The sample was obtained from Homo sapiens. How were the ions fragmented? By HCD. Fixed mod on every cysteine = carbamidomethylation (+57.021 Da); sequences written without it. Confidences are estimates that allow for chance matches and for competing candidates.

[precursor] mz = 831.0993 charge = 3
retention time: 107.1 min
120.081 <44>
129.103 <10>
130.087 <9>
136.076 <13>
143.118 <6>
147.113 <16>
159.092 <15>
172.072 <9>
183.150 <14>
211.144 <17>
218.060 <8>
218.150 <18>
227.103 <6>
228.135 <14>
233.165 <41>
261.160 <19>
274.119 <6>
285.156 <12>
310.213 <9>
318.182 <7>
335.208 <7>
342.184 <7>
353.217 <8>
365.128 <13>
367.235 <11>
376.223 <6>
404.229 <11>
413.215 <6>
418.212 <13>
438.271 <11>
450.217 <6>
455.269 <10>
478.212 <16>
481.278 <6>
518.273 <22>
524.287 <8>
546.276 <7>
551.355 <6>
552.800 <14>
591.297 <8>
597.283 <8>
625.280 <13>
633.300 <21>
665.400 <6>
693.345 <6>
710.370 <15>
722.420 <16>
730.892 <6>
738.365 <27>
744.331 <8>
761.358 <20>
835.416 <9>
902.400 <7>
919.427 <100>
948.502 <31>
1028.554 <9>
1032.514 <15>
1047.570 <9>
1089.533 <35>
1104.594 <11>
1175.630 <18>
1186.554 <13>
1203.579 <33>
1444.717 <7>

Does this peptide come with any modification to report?
No, none.

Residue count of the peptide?
Peptide length = 23 residues.

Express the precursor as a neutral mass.
From (m/z − 1.00728) × 3 we get 2490.276 Da.

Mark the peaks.
y_1 +K at 147.113, y_2 +A at 218.150, y_3 +W at 404.229, y_4 +N at 518.273, y_5 +D at 633.300, y_6 +Q at 761.358, y_8 +SA at 919.427, y_9 +L at 1032.514, y_10 +G at 1089.533, y_11 +N at 1203.579, y_14 +GAL at 1444.717, b_2 +FL at 261.160, b_3 +G at 318.182, b_4 +C at 478.212, b_5 +F at 625.280, b_6 +L at 738.365, b_7 +P at 835.416, b_8 +L at 948.502, b_9 +V at 1047.570, b_10 +G at 1104.594, b_11 +A at 1175.630, y_1-H2O at 129.103, y_1-NH3 at 130.087, y_6-NH3 at 744.331, y_8-NH3 at 902.400, y_11-NH3 at 1186.554, a_2 at 233.165, a_4 at 450.217, a_5 at 597.283, a_6 at 710.370, internal NG at 172.072, internal LP-CO at 183.150, internal LP at 211.144, internal GC at 218.060, internal LN at 228.135, internal LNG at 285.156, internal PLV at 310.213, internal GCF at 365.128, internal PLVG at 367.235, internal PLVGA at 438.271, internal PLVGAL at 551.355, imm. F at 120.081, imm. W at 159.092

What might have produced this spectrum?
1. FLGCFLPLVGALNGLSAQDNWAK - 99%

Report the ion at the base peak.
Peak at m/z 919.427, assigned y_8: the last 8 residues (SAQDNWAK), charge 1+.